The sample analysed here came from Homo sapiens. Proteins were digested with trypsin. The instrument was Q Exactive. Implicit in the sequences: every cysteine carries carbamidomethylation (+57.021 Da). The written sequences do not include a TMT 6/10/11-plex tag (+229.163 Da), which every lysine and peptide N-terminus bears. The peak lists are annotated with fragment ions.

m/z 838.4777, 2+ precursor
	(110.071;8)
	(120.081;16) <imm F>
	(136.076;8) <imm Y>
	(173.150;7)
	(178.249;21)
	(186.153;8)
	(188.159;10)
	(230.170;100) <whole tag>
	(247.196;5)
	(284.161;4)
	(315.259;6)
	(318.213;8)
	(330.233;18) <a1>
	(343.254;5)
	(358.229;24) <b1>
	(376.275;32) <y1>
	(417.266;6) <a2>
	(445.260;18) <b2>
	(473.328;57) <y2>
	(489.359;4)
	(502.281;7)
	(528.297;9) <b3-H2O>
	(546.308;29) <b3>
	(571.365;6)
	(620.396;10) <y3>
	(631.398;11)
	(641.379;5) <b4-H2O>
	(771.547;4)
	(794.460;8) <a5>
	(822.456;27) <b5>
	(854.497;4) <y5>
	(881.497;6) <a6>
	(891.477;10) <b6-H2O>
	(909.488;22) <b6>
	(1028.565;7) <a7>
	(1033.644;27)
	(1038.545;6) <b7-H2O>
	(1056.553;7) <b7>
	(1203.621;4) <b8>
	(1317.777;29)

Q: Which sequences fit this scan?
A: QSTLYSFFPK
Confidence in the match: confident, 99%
Runners-up: nothing close

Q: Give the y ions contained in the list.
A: y1, y2, y3 and y5.

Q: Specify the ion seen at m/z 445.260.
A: Assignment for m/z 445.260: b2, i.e. the first 2 residues (QS), charge 1+.

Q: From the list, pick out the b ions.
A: b1, b2, b3, b5, b6, b7 and b8.

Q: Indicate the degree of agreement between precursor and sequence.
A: Error +1.3 ppm vs. calculated m/z 838.4766.